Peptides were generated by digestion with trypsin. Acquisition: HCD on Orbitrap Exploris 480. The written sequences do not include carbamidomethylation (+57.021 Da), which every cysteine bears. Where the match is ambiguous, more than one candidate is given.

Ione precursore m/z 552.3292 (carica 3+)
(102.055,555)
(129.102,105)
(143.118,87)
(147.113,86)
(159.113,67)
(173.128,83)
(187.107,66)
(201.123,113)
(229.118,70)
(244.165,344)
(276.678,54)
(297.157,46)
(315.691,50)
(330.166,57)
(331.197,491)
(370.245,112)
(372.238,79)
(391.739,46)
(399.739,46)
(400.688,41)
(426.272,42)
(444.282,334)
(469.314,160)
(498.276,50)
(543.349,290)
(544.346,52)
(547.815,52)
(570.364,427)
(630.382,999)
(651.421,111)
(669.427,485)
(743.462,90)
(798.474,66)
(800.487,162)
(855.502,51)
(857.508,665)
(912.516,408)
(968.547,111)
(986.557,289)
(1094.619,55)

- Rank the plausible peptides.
  KQIVTVEGGLSVISPK (confidence 99%)

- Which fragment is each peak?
  - 147.113: y1 +K
- 244.165: y2 +P
- 331.197: y3 +S
- 444.282: y4 +I
- 543.349: y5 +V
- 630.382: y6 +S
- 315.691: y6²⁺
- 743.462: y7 +L
- 372.238: y7²⁺
- 800.487: y8 +G
- 857.508: y9 +G
- 986.557: y10 +E
- 370.245: b3 +KQI
- 469.314: b4 +V
- 570.364: b5 +T
- 669.427: b6 +V
- 798.474: b7 +E
- 399.739: b7²⁺
- 912.516: b9 +GG
- 129.102: y1-H2O
- 426.272: y4-H2O
- 391.739: y8-H2O²⁺
- 968.547: y10-H2O
- 276.678: b5-H2O²⁺
- 651.421: b6-H2O
- 1094.619: b11-H2O
- 547.815: b11-H2O²⁺
- 159.113: int(SV-CO)
- 173.128: int(VT-CO)
- 187.107: int(SV)
- 201.123: int(VT)
- 229.118: int(VE)
- 330.166: int(TVE)
- 102.055: imm(E)

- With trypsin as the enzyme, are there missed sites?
  missed=1; after K1.

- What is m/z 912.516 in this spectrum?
  m/z: 912.516 | Ion: b9 | Description: the first 9 residues (KQIVTVEGG), charge 1+

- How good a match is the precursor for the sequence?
  m/z calculated: 552.3295. Resulting error: -0.5 ppm.